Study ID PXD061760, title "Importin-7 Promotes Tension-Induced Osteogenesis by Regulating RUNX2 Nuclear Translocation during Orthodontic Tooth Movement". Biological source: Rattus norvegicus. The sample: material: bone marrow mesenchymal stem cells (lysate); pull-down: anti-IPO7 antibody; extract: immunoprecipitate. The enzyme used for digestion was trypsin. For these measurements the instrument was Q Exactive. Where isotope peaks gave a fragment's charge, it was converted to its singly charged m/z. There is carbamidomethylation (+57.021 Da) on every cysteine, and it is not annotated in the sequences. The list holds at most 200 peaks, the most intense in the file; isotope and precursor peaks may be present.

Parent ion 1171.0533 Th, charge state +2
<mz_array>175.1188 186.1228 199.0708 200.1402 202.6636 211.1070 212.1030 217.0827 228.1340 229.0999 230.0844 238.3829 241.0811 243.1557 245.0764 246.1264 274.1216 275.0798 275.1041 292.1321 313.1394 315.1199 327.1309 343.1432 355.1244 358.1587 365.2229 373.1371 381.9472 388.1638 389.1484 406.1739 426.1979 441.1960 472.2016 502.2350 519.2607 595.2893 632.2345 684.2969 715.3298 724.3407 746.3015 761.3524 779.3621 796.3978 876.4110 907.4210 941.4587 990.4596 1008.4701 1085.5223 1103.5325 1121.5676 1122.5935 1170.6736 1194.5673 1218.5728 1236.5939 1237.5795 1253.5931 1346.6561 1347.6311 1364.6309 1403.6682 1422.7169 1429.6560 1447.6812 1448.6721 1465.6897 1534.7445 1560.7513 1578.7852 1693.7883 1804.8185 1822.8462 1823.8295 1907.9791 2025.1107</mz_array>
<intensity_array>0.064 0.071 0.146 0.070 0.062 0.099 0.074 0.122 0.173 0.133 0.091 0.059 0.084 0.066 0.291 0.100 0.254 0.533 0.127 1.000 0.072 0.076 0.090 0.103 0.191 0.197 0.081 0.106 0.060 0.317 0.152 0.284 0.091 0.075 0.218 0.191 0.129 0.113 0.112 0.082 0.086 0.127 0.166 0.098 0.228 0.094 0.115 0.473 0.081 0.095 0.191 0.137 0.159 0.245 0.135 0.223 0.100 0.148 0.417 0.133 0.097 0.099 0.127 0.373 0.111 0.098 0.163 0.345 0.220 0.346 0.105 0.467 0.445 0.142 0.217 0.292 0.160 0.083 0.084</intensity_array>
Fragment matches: 292.13 is y2 +CI, 406.17 is y3 +N, 519.26 is y4 +L, 876.41 is y7 +LN(deam)E, 373.14 is b3 +EEN, 472.20 is b4 +V, 779.36 is b7 +GLH, 907.42 is b8 +Q, 1008.47 is b9 +T, 1121.57 is b10 +L, 1236.59 is b11 +D, 1364.63 is b12 +Q, 1465.69 is b13 +T, 1578.79 is b14 +L, 1693.79 is b15 +N(deam), 1822.85 is b16 +E, 274.12 is y2-H2O, 388.16 is y3-H2O, 389.15 is y3-NH3, 502.24 is y4-NH3, 746.30 is y6-NH3, 241.08 is b2-H2O, 355.12 is b3-H2O, 761.35 is b7-H2O, 990.46 is b9-H2O, 1103.53 is b10-H2O, 1218.57 is b11-H2O, 1346.66 is b12-H2O, 1347.63 is b12-NH3, 1447.68 is b13-H2O, 724.34 is b13-H2O^2, 1560.75 is b14-H2O, 1804.82 is b16-H2O, 200.14 is internal-LN-CO, 217.08 is internal-N(deam)E-CO, 228.13 is internal-LN, 245.08 is internal-N(deam)E, 275.08 is internal-NC, 358.16 is internal-LN(deam)E, 1448.67 is b13-H2O isotope
Peptide call: EENVGLHQTLDQTLN(deam)ELNCI (0.95)
Theoretical neutral mass: 2340.0904 Da; Explained intensity: 71%; Source protein: Tropomyosin alpha-4 chain (Tpm4, P09495); Residues: 229-248; Observed mass: 2340.092 Da; Order taken from the database: E1-N3, G5-H7, C19-I20